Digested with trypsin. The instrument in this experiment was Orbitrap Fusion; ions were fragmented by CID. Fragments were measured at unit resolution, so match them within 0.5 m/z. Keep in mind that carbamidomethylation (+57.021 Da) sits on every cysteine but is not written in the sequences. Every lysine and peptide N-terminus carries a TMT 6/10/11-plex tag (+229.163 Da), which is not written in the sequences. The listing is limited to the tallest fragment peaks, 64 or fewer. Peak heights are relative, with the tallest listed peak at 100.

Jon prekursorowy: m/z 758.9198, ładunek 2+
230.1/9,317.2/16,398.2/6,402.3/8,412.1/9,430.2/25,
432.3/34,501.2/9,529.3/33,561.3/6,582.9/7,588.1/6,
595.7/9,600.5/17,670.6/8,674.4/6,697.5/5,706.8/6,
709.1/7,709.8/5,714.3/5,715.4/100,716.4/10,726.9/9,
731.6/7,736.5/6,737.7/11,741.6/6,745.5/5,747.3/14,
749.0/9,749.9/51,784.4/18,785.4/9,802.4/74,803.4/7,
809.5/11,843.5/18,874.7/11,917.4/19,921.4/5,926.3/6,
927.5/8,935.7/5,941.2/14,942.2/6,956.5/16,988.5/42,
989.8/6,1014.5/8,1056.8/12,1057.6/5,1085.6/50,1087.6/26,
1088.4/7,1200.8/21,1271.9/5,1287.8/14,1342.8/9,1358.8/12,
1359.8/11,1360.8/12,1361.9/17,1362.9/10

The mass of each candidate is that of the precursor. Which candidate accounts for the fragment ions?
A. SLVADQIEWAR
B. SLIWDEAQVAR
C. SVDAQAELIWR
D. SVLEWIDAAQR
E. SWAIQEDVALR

Result: A, SLVADQIEWAR.

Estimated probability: 0.99
What each peak is: 715.4 = b5, 802.4 = y6, 749.9 = parent-H2O++, 1085.6 = b8, 988.5 = y8, 432.3 = y3, 529.3 = b3, 1087.6 = y9, 430.2 = b2, 1200.8 = y10, 917.4 = y7, 784.4 = y6-H2O, 843.5 = b6, 600.5 = b4, 317.2 = b1, 956.5 = b7, 716.4 = b5 iso1, 501.2 = a3, 1342.8 = b10, 402.3 = a2, 803.4 = y6 iso1, 1088.4 = y9 iso1, 674.4 = y5, 561.3 = y4, 1271.9 = b9, 697.5 = b5-H2O